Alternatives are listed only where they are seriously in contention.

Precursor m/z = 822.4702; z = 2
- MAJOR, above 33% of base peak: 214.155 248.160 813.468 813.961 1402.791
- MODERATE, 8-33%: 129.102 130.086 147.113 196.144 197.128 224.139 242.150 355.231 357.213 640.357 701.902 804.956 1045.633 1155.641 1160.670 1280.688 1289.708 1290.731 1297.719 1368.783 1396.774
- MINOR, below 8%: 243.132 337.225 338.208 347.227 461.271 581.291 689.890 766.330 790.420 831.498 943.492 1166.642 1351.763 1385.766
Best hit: QILEDTIRTLNVTK
Certainty: confident, 99%
Could also be: none close
PTMs: none
Elemental formula: C71H126N20O24
Matched intensity: 86%
Bonds covered: 9 of 13
Observed mass: 1642.926 Da
Ion assignments: 129.10 y1-H2O; 130.09 y1-NH3; 147.11 y1; 214.16 a2; 224.14 b2-H2O; 242.15 b2; 243.13 internal LE; 248.16 y2; 337.23 b3-H2O; 338.21 b3-NH3; 347.23 y3; 355.23 b3; 461.27 y4; 581.29 b5-H2O; 640.36 b11-H2O++; 689.89 b12-H2O++; 701.90 y12++; 813.47 precursor-H2O++; 813.96 precursor-NH3++; 831.50 y7; 1045.63 y9; 1160.67 y10; 1166.64 b10-NH3; 1280.69 b11-NH3; 1289.71 y11; 1297.72 b11; 1368.78 a12; 1385.77 y12-NH3; 1396.77 b12; 1402.79 y12

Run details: Conditions of this sample: run type: standard. Fragmentation was carried out by HCD. Sample: chemically synthesised peptides.